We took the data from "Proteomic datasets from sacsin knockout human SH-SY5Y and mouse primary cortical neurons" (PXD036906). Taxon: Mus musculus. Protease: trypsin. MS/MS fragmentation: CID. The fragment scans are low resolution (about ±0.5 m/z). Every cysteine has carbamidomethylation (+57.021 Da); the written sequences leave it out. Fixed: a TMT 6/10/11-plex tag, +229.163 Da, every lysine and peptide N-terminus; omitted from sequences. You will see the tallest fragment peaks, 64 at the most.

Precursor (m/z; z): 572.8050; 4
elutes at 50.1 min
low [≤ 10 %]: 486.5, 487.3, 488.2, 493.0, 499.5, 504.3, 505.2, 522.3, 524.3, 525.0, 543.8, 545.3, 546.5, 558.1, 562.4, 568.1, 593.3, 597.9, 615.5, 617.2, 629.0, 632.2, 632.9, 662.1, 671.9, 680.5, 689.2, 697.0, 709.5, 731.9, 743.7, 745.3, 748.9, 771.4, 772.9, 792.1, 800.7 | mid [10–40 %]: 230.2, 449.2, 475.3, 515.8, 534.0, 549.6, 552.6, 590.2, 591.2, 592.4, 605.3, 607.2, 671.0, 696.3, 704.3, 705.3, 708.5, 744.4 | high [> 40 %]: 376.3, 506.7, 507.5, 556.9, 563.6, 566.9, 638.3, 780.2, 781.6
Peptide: SLDSCPSQGLPQEGQVK (confidence 0.90)
Formula: C91[13C]8H164N24[15N]2O33S | Precursor error: +1.1 ppm | Share of listed intensity explained: 13% | Bonds covered: 6 of 16 | Measured neutral mass: 2287.191 Da | Order taken from the database: S1-D3, P6-L10, P11-Q15
Peak annotations:
  376.3 y1
  475.3 y2
  545.3 b3
  629.0 b10-18^2+
  632.2 b4
  638.3 b10^2+
  748.9 y12^2+
  771.4 y5-18